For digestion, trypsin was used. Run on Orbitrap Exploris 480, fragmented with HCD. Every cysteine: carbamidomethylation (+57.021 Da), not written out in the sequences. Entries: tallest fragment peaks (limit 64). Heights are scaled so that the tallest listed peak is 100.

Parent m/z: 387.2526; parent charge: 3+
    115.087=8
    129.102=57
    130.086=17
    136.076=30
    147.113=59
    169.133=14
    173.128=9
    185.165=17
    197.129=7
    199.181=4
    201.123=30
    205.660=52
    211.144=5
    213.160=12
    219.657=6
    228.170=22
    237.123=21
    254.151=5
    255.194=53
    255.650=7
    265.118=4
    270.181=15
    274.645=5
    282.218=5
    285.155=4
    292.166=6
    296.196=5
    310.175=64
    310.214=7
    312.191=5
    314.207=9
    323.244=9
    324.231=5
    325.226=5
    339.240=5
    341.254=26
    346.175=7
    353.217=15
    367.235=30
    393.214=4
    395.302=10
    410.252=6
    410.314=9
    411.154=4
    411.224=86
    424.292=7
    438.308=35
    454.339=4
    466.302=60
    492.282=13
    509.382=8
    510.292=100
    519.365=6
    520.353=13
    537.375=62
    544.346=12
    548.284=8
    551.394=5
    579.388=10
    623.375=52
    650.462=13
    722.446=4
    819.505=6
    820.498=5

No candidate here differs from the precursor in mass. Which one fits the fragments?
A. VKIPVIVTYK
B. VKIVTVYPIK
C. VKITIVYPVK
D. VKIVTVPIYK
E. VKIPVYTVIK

Candidate A, VKIPVIVTYK. How many b and y ions does each candidate match? 15 for A, 5 for B, 5 for C, 6 for D and 11 for E.

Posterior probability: 0.99
Annotation: 147.113 y1 +K | 310.175 y2 +Y | 411.224 y3 +T | 510.292 y4 +V | 255.650 y4++ | 623.375 y5 +I | 312.191 y5++ | 722.446 y6 +V | 410.252 y7++ +P | 228.170 b2 +VK | 341.254 b3 +I | 438.308 b4 +P | 219.657 b4++ | 537.375 b5 +V | 650.462 b6 +I | 129.102 y1-H2O | 130.086 y1-NH3 | 292.166 y2-H2O | 393.214 y3-H2O | 492.282 y4-H2O | 211.144 b2-NH3 | 323.244 b3-H2O | 324.231 b3-NH3 | 519.365 b5-H2O | 520.353 b5-NH3 | 410.314 a4 | 509.382 a5 | 169.133 int(PV-CO) | 173.128 int(VT-CO) | 185.165 int(VI-CO) | 197.129 int(PV) | 201.123 int(VT) | 213.160 int(VI) | 237.123 int(TY-CO) | 265.118 int(TY) | 296.196 int(IVT-H2O) | 310.214 int(IPV) | 314.207 int(IVT) | 339.240 int(KIP) | 136.076 imm Y